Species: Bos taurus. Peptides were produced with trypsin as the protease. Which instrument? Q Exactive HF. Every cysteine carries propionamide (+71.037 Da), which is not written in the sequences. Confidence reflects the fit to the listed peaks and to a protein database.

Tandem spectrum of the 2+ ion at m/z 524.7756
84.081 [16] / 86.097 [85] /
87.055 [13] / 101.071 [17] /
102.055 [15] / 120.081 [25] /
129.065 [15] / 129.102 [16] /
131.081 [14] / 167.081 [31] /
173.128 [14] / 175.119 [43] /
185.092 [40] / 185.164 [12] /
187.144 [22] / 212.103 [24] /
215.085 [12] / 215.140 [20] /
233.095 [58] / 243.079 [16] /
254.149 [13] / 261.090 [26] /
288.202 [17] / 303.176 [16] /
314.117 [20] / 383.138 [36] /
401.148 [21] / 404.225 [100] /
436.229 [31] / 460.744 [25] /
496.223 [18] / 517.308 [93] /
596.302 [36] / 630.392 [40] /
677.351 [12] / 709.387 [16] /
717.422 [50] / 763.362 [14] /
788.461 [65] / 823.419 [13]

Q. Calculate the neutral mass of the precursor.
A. From (m/z − 1.00728) × 2 we get 1047.537 Da.

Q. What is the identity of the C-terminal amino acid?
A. Arginine, written R.

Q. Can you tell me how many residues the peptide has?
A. It has 9 residues.

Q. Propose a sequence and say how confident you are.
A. {"EMASLITQR": "99%"}

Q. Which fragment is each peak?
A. 175.119 (y1), 303.176 (y2), 404.225 (y3), 517.308 (y4), 630.392 (y5), 717.422 (y6), 788.461 (y7), 261.090 (b2), 243.079 (b2-H2O), 314.117 (b3-H2O), 401.148 (b4-H2O), 102.055 (a1), 233.095 (a2), 187.144 (internal IT-CO), 215.140 (internal IT), 86.097 (Imm-L/I), 101.071 (Imm-Q)

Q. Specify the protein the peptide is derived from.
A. Pre-rRNA-processing protein TSR2 homolog (TSR2, Q3T090), residues 110 to 118.

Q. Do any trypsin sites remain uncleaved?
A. No site was missed.

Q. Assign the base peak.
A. m/z 404.225 represents y3, namely the last 3 residues (TQR), charge 1+.

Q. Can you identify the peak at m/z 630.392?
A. Assignment for m/z 630.392: y5, i.e. the last 5 residues (LITQR), charge 1+.